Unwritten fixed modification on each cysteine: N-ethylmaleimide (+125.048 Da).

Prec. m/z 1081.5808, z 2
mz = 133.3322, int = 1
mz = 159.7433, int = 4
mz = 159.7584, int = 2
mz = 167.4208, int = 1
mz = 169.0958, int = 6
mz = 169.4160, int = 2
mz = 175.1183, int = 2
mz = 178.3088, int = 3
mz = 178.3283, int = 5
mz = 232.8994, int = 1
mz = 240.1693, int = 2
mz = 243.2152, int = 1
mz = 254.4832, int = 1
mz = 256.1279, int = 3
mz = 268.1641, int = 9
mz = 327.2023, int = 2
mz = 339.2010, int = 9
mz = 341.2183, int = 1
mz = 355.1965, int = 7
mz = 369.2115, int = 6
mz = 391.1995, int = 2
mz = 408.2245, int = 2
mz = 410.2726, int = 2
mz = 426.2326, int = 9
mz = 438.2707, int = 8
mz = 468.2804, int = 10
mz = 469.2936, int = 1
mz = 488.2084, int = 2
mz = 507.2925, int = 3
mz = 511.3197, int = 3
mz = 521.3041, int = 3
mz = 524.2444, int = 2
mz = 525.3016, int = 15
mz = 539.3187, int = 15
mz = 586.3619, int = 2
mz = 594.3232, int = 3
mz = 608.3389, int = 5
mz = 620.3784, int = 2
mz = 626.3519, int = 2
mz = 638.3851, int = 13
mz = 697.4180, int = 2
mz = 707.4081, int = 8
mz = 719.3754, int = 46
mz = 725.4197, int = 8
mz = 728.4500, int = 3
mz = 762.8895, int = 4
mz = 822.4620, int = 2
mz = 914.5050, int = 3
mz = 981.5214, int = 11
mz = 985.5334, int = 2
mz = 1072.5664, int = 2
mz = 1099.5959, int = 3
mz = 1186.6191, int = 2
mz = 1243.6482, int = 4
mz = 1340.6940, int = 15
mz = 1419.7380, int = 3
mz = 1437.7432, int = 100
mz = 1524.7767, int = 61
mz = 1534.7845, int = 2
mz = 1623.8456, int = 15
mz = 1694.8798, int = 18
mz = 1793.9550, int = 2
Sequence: ISPAVAVSPPGSNAGEAAQGLLR
Posterior probability: 99%
Other contenders: none close
Elemental formula: C93H156N28O31 | Monoisotopic mass: 2161.1491 Da | Share of listed intensity explained: 88% | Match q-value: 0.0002 | Measured neutral mass: 2161.147 Da
Ion assignments: int(PA) at 169.0958; y1 at 175.1183; int(SPA) at 256.1279; int(PAV) at 268.1641; int(PAVA) at 339.2010; a4 at 341.2183; int(SPAV) at 355.1965; b4 at 369.2115; int(PAVAV) at 438.2707; b5 at 468.2804; a6 at 511.3197; b6-18 at 521.3041; int(PPGSNA) at 524.2444; int(PAVAVS) at 525.3016; b6 at 539.3187; y5 at 586.3619; b7-18 at 620.3784; b7 at 638.3851; b8-18 at 707.4081; y15^2+ at 719.3754; b8 at 725.4197; y7 at 728.4500; y16^2+ at 762.8895; b9 at 822.4620; y9 at 914.5050; y21^2+ at 981.5214; y10 at 985.5334; precursor-18^2+ at 1072.5664; y11 at 1099.5959; y12 at 1186.6191; y13 at 1243.6482; y14 at 1340.6940; y15-18 at 1419.7380; y15 at 1437.7432; y16 at 1524.7767; y17 at 1623.8456; y18 at 1694.8798; y19 at 1793.9550

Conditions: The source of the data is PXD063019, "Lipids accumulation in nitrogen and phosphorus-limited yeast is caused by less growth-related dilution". Organisms in this study: Yarrowia lipolytica and Rhodotorula toruloides. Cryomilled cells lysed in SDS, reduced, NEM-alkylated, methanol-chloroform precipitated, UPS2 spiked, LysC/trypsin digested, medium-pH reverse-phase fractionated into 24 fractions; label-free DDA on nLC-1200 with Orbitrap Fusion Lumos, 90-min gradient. Recorded for this sample: strain: IFO0880; material: cells; method: label-free data-dependent acquisition, Orbitrap Fusion Lumos. The protease here was trypsin. Fragmentation = HCD.